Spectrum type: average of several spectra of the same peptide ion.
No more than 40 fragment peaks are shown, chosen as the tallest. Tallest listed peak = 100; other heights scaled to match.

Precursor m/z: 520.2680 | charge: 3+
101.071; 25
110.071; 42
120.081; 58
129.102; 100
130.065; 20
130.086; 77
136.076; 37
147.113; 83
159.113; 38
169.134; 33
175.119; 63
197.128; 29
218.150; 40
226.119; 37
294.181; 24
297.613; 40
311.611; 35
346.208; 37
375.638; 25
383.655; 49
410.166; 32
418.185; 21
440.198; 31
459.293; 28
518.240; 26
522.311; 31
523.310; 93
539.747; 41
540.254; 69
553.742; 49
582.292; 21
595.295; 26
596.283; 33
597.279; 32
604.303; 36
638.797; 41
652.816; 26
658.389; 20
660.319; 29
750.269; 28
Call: GSVNPECTLAQLGAAK
Estimated confidence: 0.90
Also possible: none in contention
Formula: C65H111N19O23S
Share of listed intensity explained: 29%
Protein: Isocitrate lyase (aceA, P0A9G6)
Position in protein: 37-52
Organism: Escherichia coli
Explained peaks: 147.113: y1; 218.150: y2; 346.208: y4; 459.293: y5; 294.181: y6 2+; 658.389: y7; 129.102: y1-H2O; 130.086: y1-NH3; 226.119: b3-H2O; 101.071: imm. Q

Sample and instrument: The biological source of the sample is Escherichia coli. Method used for fragmentation: HCD.